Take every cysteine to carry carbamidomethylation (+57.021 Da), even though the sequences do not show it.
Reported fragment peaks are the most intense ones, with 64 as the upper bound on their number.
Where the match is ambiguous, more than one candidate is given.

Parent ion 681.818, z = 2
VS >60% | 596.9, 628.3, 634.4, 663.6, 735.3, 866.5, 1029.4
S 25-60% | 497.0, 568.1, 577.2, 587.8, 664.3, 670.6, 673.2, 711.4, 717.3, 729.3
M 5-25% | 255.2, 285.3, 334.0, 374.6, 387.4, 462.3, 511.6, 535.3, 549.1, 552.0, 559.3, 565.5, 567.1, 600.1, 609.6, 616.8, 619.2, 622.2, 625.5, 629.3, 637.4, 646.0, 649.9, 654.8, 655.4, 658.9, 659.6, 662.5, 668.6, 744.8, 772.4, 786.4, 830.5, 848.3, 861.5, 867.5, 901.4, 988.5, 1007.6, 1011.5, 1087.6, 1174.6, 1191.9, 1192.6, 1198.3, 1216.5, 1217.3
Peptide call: GIYYMTGDSVEK (prob. 0.99)
Formula: C60H91N13O21S; Monoisotopic mass: 1361.6173 Da; Explained intensity: 51%; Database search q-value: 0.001; Residues whose order the peaks leave open: G1-I2
Fragment ions:
- 462.3: y(4)+
- 577.2: y(5)+
- 634.4: y(6)+
- 735.3: y(7)+
- 866.5: y(8)+
- 1029.4: y(9)+
- 1192.6: y(10)+
- 596.9: y(10)++
- 497.0: b(4)+
- 628.3: b(5)+
- 729.3: b(6)+
- 786.4: b(7)+
- 901.4: b(8)+
- 988.5: b(9)+
- 1087.6: b(10)+
- 1216.5: b(11)+
- 559.3: y(5)-H2O+
- 711.4: b(6)-H2O+
- 673.2: parent-H2O++
- 629.3: b(5)+ 13C
- 867.5: y(8)+ 13C

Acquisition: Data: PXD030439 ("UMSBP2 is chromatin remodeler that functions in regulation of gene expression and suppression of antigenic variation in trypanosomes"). In terms of species, the sample is from Trypanosoma brucei. Conditions of this sample: material: cell lysate; treatment: affinity pull-down with TbUMSBP2 bait; extract: high-salt eluate, SDS-PAGE gel band, tryptic digest. Digestion enzyme: trypsin. The fragmentation method was CID, and the measurements were made on LTQ Orbitrap. The fragment scans are low resolution (about ±0.5 m/z).